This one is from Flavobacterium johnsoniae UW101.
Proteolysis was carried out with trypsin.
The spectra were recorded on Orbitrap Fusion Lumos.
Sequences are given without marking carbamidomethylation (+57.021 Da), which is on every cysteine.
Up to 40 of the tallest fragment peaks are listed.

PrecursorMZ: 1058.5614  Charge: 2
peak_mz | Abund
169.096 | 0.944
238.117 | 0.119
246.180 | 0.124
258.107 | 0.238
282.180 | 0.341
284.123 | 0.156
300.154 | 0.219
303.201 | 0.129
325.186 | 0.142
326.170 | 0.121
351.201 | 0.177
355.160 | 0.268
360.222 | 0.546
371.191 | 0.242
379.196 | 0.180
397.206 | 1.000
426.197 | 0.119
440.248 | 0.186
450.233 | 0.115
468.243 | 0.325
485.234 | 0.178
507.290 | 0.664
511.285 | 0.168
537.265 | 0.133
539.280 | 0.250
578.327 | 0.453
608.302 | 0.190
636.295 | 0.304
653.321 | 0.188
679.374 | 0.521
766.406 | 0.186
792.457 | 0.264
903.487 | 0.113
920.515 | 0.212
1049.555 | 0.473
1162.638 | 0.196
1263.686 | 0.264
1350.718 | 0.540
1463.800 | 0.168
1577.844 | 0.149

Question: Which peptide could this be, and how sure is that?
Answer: PALDAANLSTIEQLTAFGGVK, near certain

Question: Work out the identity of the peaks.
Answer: 397.21 b4; 169.10 b2; 507.29 y5; 360.22 y4; 1350.72 y13; 679.37 y7; 1049.56 y10; 578.33 y6; 282.18 b3; 468.24 b5; 636.30 b7-NH3; 1263.69 y12; 792.46 y8; 539.28 b6; 371.19 internal IEQ; 258.11 internal EQ; 300.15 internal ALD; 920.52 y9; 1162.64 y11; 653.32 b7; 440.25 a5; 766.41 b8; 379.20 b4-H2O; 1463.80 y14; 511.29 a6; 1577.84 y15; 303.20 y3; 246.18 y2; 450.23 b5-H2O; 903.49 y9-NH3

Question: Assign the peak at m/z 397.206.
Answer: The peak at m/z 397.206 comes from b4, that is, the first 4 residues (PALD), charge 1+.

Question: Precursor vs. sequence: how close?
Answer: The deviation from the calculated m/z of 1058.5679 is -6.1 ppm.

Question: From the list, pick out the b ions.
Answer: b2, b3, b4, b5, b6, b7 and b8.